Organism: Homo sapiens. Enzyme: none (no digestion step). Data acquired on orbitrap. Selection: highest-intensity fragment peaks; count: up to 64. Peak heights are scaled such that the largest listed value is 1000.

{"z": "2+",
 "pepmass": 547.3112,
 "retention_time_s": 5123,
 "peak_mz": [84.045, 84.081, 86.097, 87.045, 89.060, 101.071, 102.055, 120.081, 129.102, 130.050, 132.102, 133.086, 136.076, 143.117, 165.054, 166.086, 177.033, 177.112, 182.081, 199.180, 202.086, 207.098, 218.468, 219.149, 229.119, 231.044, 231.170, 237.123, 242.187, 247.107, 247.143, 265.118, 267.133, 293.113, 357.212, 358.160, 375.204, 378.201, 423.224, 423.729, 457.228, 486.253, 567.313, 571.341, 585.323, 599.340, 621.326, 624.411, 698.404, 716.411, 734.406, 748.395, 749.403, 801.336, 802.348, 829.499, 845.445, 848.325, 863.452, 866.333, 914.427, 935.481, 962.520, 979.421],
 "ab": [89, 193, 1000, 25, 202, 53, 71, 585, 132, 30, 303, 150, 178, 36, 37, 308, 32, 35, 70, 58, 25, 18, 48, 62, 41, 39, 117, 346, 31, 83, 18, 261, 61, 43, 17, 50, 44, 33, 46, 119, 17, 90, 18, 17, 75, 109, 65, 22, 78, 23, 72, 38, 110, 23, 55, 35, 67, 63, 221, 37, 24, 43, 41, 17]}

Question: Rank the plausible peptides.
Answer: TYLKDLEVI
Certainty: high, 99%
Competing matches: nothing close

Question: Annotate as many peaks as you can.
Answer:
- imm E-H2O, 84.045
- imm K-NH3, 84.081
- imm L/I, 86.097
- imm E, 102.055
- y1, 132.102
- imm Y, 136.076
- int. DL, 229.119
- y2, 231.170
- a2, 237.123
- int. LK, 242.187
- b2-H2O, 247.107
- b2, 265.118
- int. LKD, 357.212
- int. DLE, 358.160
- b3, 378.201
- b7-H2O 2+, 423.224
- int. DLEV, 457.228
- int. KDLE, 486.253
- b5, 621.326
- y6-H2O, 698.404
- y6, 716.411
- b6, 734.406
- y7, 829.499
- b7-H2O, 845.445
- b7, 863.452
- b8, 962.520

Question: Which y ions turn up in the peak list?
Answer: y1, y2, y6 and y7.

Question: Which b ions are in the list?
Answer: b2, b3, b5, b6, b7 and b8.